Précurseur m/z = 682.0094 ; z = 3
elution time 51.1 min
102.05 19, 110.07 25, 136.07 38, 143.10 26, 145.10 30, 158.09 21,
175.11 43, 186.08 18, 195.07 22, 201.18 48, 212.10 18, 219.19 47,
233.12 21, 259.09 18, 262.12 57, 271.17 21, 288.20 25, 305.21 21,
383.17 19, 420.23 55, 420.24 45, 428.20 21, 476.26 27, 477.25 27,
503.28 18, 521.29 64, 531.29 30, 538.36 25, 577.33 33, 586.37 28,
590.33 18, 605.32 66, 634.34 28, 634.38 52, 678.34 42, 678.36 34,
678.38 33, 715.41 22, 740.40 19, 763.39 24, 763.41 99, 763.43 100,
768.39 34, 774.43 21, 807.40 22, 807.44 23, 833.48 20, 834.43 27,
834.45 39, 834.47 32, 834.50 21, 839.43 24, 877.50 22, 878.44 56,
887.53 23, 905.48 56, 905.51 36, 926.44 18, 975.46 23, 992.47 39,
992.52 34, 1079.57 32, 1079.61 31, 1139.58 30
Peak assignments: 288.20 = y2 | 420.24 = b1 | 503.28 = b2-H2O | 521.29 = b2 | 531.29 = y4 | 634.38 = b3 | 678.36 = y5 | 763.41 = b4 | 807.40 = y6 | 834.45 = b5 | 877.50 = a6 | 878.44 = y7 | 905.48 = b6 | 975.46 = y8-NH3 | 992.47 = y8
Possible identities: {"[+304.2054]-N[+0.9840]TLEAAFNAEFNEIR": 0.99}
Modifications: an iTRAQ 8-plex tag on the N-terminus and deamidation on N1
Residues the ladder does not order: N12-E13, I14-R15

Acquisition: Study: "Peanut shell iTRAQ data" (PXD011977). Species: Arachis hypogaea. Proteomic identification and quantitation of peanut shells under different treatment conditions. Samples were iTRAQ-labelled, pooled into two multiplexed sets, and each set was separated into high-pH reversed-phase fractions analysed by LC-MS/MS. Conditions of this sample: run type: fraction series; material: shell; extract: high-pH reversed-phase peptide fraction; itraq channels: mixed treatment conditions. Digestion was done with trypsin. Spectra were acquired on TripleTOF 5600.